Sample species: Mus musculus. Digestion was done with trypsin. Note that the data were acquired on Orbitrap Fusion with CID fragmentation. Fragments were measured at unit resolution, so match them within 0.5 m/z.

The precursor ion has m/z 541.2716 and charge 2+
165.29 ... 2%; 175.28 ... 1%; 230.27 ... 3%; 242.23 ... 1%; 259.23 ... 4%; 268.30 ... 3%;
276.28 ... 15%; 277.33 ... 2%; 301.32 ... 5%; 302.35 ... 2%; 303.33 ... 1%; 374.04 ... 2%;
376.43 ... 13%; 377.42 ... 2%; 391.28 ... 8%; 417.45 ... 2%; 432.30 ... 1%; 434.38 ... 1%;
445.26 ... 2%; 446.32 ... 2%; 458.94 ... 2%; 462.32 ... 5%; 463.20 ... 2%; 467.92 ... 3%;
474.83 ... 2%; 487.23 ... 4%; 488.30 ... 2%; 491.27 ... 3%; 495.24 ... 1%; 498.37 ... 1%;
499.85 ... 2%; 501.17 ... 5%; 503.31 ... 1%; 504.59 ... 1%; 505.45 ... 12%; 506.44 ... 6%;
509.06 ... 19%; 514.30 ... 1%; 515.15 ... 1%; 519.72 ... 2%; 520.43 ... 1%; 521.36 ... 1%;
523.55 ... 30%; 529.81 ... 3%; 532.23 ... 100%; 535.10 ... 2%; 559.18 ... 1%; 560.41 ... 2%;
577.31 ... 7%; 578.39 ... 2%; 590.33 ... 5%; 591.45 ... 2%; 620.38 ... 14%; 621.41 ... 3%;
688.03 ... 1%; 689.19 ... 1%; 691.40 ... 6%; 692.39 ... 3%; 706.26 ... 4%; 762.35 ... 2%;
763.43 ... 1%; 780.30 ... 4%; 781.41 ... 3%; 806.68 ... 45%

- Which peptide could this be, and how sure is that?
  FQDADEK[+229.1629] (confidence 0.99)

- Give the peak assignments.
  b2-NH3 259.23
b2 276.28
y1 376.43
y1 iso1 377.42
b3 391.28
b4 462.32
b4 iso1 463.20
y6^2+ 467.92
y2 505.45
y2 iso1 506.44
precursor-H2O^2+ 532.23
b5 577.31
b5 iso1 578.39
y3 620.38
y3 iso1 621.41
y4 691.40
y4 iso1 692.39
b6 706.26
y5 806.68